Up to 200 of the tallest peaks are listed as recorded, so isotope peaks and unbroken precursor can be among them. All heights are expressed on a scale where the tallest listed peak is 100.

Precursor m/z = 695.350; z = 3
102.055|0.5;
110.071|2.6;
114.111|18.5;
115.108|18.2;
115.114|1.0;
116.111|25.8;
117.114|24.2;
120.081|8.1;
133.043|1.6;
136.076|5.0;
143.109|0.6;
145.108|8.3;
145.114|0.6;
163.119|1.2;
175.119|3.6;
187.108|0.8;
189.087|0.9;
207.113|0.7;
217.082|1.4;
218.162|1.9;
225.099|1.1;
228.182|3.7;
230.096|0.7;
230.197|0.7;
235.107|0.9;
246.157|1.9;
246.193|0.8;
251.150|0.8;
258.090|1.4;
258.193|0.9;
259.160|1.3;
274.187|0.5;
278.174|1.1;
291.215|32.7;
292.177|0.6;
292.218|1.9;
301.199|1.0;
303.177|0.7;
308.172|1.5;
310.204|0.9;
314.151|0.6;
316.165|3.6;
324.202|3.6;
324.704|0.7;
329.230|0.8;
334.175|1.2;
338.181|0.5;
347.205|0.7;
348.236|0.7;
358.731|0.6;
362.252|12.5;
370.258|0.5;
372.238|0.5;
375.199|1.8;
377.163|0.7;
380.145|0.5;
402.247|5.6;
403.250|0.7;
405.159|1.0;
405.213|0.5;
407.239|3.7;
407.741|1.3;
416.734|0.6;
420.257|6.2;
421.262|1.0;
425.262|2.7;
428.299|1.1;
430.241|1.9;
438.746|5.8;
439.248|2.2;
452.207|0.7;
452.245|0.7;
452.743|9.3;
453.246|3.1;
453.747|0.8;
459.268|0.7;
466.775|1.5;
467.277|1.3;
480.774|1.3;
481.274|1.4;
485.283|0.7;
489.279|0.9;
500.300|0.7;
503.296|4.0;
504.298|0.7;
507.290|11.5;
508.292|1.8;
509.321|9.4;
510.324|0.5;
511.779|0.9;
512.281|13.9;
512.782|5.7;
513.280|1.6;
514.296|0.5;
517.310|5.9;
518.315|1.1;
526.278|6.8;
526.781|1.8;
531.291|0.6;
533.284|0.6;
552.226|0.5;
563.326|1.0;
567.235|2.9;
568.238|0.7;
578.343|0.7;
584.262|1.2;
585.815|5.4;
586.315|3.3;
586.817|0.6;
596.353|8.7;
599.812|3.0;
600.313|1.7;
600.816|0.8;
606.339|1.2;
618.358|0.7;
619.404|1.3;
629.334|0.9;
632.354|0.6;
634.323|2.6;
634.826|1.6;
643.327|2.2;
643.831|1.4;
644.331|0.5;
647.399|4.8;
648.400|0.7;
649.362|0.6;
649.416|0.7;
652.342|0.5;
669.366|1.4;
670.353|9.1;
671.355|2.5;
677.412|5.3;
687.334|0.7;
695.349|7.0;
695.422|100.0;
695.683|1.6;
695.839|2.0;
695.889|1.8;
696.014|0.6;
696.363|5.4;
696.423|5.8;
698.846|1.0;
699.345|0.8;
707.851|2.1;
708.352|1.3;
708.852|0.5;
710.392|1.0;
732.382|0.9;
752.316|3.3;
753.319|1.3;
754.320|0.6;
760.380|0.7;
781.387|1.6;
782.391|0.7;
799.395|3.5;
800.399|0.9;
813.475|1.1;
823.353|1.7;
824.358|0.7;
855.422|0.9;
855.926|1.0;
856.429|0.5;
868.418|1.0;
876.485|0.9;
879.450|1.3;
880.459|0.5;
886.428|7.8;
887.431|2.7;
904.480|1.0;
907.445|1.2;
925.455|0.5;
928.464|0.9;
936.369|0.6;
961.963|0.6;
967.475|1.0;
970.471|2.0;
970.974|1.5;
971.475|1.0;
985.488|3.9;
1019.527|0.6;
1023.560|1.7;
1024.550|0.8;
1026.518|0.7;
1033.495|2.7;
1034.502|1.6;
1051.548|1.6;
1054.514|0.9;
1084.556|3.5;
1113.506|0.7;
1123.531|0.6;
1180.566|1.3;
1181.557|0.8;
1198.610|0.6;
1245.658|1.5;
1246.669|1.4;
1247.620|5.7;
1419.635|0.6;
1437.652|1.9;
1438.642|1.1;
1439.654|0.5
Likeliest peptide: (itraq4)-TEK(itraq4)PC(cam)FFSEYSEK(itraq4) (secure, 99%)
Formula: C86[13C]9H142N19[15N]3O28S | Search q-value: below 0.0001 | Protein's organism: Mus musculus | Neutral mass: 2083.028 Da | Order not fixed by the main ion series: P4-C5
Marked peaks: 102.055 is immonium E, 114.111 is reporter ion, 115.108 is reporter ion, 115.114 is reporter ion, 116.111 is reporter ion, 117.114 is reporter ion, 120.081 is immonium F, 133.043 is immonium C(cam), 136.076 is immonium Y, 145.108 is tag ion, 189.087 is int. SE-CO, 207.113 is int. FS-CO, 217.082 is int. SE, 218.162 is a1+, 230.096 is int. PC(cam)-CO, 235.107 is int. FS, 246.157 is b1+, 258.090 is int. PC(cam), 274.187 is y1-NH3+, 291.215 is y1+, 292.218 is y1+ isotope, 324.202 is b3++, 324.704 is b3++ isotope, 347.205 is a2+, 370.258 is int. K(itraq4)P, 375.199 is b2+, 380.145 is int. SEY, 402.247 is y2-H2O+, 403.250 is y2-H2O+ isotope, 405.159 is int. PC(cam)F, 420.257 is y2+, 421.262 is y2+ isotope, 452.743 is b5++, 453.246 is b5++ isotope, 453.747 is b5++ 2nd isotope, 489.279 is y3-H2O+, 507.290 is y3+, 508.292 is y3+ isotope, 526.278 is b6++, 526.781 is b6++ isotope, 552.226 is int. PC(cam)FF, 599.812 is b7++, 600.313 is b7++ isotope, 600.816 is b7++ 2nd isotope, 619.404 is a3+, 634.323 is b8-H2O++, 634.826 is b8-H2O++ isotope, 643.327 is b8++, 643.831 is b8++ isotope, 644.331 is b8++ 2nd isotope, 647.399 is b3+, 648.400 is b3+ isotope, 652.342 is y4-H2O+, 670.353 is y4+, 671.355 is y4+ isotope, 695.349 is p+++, 695.683 is p+++ isotope, 696.014 is p+++ 2nd isotope, 698.846 is b9-H2O++, 699.345 is b9-H2O++ isotope, 707.851 is b9++, 708.352 is b9++ isotope, 708.852 is b9++ 2nd isotope, 781.387 is y5-H2O+, 782.391 is y5-H2O+ isotope, 799.395 is y5+, 800.399 is y5+ isotope, 855.422 is y11++, 855.926 is y11++ isotope, 856.429 is y11++ 2nd isotope, 868.418 is y6-H2O+, 876.485 is a5+, 886.428 is y6+, 887.431 is y6+ isotope, 904.480 is b5+, 1023.560 is a6+, 1033.495 is y7+, 1034.502 is y7+ isotope, 1051.548 is b6+, 1180.566 is y8+, 1198.610 is b7+, 1419.635 is y10-H2O+, 1437.652 is y10+

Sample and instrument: Sample source (organism): Mus musculus. Sample conditions: material: sperm; itraq mix: Cmtm4 knockout and wild type. The proteins had been digested by trypsin. For these measurements the instrument was Q Exactive.